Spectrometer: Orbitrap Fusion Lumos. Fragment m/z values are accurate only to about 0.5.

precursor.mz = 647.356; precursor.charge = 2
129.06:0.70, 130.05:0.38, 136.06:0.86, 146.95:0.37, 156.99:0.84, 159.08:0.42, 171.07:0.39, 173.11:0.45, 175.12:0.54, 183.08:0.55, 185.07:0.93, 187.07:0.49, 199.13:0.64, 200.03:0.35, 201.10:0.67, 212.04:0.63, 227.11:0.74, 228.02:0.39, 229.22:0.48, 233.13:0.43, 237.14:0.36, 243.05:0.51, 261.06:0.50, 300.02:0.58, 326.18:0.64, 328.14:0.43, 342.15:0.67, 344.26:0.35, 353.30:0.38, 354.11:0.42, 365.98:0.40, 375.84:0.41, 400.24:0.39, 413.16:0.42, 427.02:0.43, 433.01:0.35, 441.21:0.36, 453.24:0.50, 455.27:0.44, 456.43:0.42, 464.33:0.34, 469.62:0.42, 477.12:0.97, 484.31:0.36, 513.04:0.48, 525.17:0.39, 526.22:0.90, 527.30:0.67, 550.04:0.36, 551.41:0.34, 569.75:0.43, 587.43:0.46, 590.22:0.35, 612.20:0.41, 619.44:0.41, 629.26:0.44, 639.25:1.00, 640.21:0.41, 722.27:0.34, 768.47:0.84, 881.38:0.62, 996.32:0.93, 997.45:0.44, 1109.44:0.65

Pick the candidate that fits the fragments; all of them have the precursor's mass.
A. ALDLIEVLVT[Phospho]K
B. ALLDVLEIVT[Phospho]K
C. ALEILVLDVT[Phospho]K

Which one? A, ALDLIEVLVT[Phospho]K.

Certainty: 99%
Assigned peaks: 146.95 [y1] | 328.14 [y2] | 427.02 [y3] | 639.25 [y5] | 881.38 [y7] | 441.21 [y7(2+)] | 1109.44 [y9] | 185.07 [b2] | 300.02 [b3] | 413.16 [b4] | 526.22 [b5] | 129.06 [y1-18] | 156.99 [a2] | 640.21 [y5 M+1]